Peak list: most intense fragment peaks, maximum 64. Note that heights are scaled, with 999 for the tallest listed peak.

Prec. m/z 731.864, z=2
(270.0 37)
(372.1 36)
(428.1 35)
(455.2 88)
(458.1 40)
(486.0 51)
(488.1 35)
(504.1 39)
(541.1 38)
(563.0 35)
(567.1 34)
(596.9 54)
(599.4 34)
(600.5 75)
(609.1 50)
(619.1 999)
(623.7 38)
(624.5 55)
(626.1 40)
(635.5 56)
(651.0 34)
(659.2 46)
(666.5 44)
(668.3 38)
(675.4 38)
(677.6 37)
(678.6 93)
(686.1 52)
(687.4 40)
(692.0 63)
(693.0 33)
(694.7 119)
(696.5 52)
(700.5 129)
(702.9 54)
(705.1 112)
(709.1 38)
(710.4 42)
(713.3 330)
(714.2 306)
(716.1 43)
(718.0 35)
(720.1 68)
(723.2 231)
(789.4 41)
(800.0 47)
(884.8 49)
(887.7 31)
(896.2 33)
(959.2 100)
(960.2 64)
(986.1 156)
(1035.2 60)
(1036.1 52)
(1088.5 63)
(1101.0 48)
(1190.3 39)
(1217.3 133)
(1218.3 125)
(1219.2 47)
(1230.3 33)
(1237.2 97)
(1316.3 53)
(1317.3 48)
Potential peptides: {"LTGRPSMTDEEVK": "99%"}
Modified residues: none
Monoisotopic mass: 1461.7133 Da
Bonds covered: 6 of 12
Protein: Phosphoribulokinase/uridine kinase domain-containing protein (KP509_07G068000, A0A8T2UFX7)
Protein positions: 364-376
Protein's organism: Ceratopteris richardii
Order not fixed by the main ion series: L1-R4, P5-M7
Labelled peaks: {"y5": 619.1, "b11": 1217.3, "b11 M+1": 1218.3, "b9": 959.2, "y6": 720.1, "b9 M+1": 960.2, "y9": 1035.2, "b12": 1316.3, "y4-18": 486.0, "b12 M+1": 1317.3, "y4": 504.1, "b4": 428.1, "y11-18": 1230.3}

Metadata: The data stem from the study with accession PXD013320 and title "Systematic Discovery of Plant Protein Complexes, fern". Source species: Ceratopteris richardii. The sample: run type: fraction series; material: frond extract; extract: native extract, size exclusion chromatography. The protease used was trypsin. The instrument was Orbitrap Fusion. Fragment m/z values are accurate only to about 0.5.